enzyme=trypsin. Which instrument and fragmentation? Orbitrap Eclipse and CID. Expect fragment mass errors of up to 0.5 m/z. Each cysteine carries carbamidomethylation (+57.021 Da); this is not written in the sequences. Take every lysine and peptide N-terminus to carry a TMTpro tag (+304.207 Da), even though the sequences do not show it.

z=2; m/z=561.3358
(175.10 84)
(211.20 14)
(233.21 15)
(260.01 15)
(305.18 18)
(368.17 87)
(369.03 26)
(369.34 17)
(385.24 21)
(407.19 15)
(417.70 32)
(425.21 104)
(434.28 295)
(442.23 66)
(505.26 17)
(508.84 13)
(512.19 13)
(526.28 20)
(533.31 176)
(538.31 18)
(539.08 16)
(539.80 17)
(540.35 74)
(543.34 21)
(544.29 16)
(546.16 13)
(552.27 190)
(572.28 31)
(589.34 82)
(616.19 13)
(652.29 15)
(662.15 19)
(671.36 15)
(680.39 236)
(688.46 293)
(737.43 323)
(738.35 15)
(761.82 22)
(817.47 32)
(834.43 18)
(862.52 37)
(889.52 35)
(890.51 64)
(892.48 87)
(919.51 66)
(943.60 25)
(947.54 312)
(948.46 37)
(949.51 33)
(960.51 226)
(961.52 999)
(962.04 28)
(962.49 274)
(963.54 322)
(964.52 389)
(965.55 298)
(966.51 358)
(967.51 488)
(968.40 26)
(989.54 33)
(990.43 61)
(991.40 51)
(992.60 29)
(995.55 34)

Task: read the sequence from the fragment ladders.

In neutral form, the 2+ precursor at m/z 561.3358 has a mass of 1120.657 Da.

y ladder (C-terminus first), start = water + proton (19.018):
y1 175.10: +156.08 = R
y3 385.24: +210.14 = a gap that could be L/I + P
y4 442.23: +56.99 = G
y5 589.34: +147.11 = F
y6 688.46: +99.12 = V
Final y -> MH+: 433.20 = E with the terminal +304.21

For the b series, read from the N-terminus and start from a proton (1.007):
b1 434.28: +433.27 = E with the terminal +304.21
b2 533.31: +99.03 = V
b3 680.39: +147.08 = F
b4 737.43: +57.04 = G
b5 834.43: +97.00 = P
b6 947.54: +113.11 = L/I
MH+ - H2O - last b ion: 156.11 = R

The matching sequence is EVFGPLR, which has a calculated mass of 1120.657 Da. Note that the steps do not separate L from I.

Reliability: 0.99
Annotation:
| m/z | ion |
|---|---|
| 175.10 | y1 |
| 368.17 | y3-NH3 |
| 369.03 | y3-NH3 isotope |
| 385.24 | y3 |
| 425.21 | y4-NH3 |
| 434.28 | b1 |
| 442.23 | y4 |
| 533.31 | b2 |
| 552.27 | precursor-H2O++ |
| 572.28 | y5-NH3 |
| 589.34 | y5 |
| 680.39 | b3 |
| 688.46 | y6 |
| 737.43 | b4 |
| 738.35 | b4 isotope |
| 817.47 | b5-NH3 |
| 834.43 | b5 |
| 919.51 | a6 |
| 947.54 | b6 |
| 948.46 | b6 isotope |